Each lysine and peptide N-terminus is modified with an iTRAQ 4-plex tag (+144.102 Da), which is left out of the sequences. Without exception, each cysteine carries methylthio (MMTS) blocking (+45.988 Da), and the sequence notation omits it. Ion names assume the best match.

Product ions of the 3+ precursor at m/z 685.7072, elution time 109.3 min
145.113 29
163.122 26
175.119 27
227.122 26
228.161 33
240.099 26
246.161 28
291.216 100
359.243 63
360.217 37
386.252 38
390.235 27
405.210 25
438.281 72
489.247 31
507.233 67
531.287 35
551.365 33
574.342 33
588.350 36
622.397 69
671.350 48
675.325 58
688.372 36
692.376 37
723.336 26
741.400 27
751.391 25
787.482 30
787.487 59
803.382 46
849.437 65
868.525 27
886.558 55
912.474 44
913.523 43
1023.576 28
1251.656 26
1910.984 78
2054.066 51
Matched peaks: y1 = 291.216
Call: FGGYAQSGLLAEITPDK - low

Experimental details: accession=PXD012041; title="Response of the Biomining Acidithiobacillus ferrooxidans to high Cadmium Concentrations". The specimen is from Acidithiobacillus ferrooxidans ATCC 53993. Recorded for this sample: strain: ATCC 53993; material: cells; itraq mix: control (114), adapted to 100 mM CdSO4 (115), 60 min shock in 75 mM CdSO4 (116). Protease for the digest: trypsin. Mass spectrometer used: TripleTOF 5600.